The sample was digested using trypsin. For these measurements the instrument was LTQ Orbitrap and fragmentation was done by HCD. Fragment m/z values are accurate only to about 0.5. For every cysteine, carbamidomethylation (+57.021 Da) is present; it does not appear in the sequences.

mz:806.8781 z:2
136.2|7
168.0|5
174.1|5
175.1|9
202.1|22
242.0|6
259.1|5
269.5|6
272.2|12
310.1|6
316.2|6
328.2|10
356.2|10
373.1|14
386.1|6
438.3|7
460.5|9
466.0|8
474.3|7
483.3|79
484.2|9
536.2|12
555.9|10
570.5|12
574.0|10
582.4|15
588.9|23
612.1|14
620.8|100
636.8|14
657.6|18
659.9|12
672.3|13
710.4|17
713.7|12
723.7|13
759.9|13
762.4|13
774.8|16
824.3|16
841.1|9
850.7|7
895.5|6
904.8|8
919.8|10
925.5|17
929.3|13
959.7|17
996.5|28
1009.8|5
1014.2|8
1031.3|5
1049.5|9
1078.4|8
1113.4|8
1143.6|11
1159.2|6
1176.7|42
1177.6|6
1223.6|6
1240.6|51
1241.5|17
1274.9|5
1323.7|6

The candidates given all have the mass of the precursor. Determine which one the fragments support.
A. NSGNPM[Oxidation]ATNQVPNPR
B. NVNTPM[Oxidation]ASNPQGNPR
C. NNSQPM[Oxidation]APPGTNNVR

Answer: A

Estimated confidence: almost certain, 99%
Fragment annotation: a2 = 174.1, y1 = 175.1, b2 = 202.1, b3-NH3 = 242.0, b3 = 259.1, y2 = 272.2, b4-NH3 = 356.2, b4 = 373.1, y3 = 386.1, y4 = 483.3, y4 iso1 = 484.2, y5 = 582.4, y11^2+ = 620.8, y6 = 710.4, y8 = 925.5, y9 = 996.5, b10 = 1031.3, b11-NH3 = 1113.4, y10 = 1143.6, y11-NH3 = 1223.6, y11 = 1240.6, y11 iso1 = 1241.5, b13-H2O = 1323.7